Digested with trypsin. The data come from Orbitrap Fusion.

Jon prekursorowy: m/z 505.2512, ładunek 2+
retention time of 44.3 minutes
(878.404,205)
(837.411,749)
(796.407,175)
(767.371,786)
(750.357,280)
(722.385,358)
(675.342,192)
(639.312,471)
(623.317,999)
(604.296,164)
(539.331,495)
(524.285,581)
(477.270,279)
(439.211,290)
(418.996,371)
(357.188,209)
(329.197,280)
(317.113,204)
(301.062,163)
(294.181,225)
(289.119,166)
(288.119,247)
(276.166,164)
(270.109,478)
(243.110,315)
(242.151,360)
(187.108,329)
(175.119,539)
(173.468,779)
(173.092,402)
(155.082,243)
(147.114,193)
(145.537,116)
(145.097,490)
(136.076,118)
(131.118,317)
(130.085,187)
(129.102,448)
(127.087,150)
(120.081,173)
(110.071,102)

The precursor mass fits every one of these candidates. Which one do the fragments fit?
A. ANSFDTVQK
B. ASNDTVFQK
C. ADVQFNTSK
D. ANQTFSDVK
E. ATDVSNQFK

E, which is ATDVSNQFK. Looking at matched b and y ions, we get 1 for A, 1 for B, 1 for C, 1 for D and 7 for E.

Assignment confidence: 0.99
Peaks accounted for:
ion	m/z
Imm-F	120.081
y1-H2O	129.102
y1-NH3	130.085
a2	145.097
y1	147.114
b2-H2O	155.082
b2	173.092
b3-H2O	270.109
b3	288.119
y2	294.181
y5	623.317
y6	722.385
y7	837.411